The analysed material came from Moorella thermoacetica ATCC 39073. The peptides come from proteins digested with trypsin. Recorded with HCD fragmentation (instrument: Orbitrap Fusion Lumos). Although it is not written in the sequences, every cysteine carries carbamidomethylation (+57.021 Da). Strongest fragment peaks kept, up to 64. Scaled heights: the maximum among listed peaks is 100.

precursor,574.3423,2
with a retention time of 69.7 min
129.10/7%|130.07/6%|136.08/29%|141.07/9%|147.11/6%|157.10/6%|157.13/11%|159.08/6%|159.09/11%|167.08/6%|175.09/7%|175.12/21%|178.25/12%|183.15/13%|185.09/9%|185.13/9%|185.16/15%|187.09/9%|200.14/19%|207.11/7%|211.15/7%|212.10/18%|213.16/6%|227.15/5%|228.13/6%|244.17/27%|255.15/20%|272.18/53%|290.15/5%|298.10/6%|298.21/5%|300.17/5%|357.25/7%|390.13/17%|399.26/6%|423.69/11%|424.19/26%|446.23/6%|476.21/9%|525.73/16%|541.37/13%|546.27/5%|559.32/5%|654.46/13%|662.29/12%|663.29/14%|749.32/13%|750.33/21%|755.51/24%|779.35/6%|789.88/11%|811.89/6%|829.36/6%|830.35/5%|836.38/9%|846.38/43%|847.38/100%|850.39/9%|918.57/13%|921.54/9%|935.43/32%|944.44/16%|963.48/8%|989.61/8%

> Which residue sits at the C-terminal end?
Lysine [K].

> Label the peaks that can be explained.
m/z 129.10: y_1-18
m/z 136.08: imm(Y)
m/z 141.07: b_2-18
m/z 147.11: y_1
m/z 159.08: b_2
m/z 212.10: b_3-18
m/z 244.17: y_2
m/z 298.21: internal IAL
m/z 357.25: y_3
m/z 399.26: internal TIAL
m/z 476.21: b_5-18
m/z 541.37: y_5
m/z 654.46: y_6
m/z 755.51: y_7
m/z 918.57: y_8
m/z 989.61: y_9

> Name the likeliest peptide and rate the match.
#1 GTAYTIALLPK [0.99]

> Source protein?
Nitrogen regulatory protein P-II (Moth_0193, Q2RM11), residues 48 to 58.

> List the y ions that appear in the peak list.
y1, y2, y3, y5, y6, y7, y8 and y9.

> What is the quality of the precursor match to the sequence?
Calculation gives m/z 574.3397, hence an error of +4.5 ppm.

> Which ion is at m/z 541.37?
At m/z 541.37 the ion is y_5, which denotes the last 5 residues (ALLPK), charge 1+.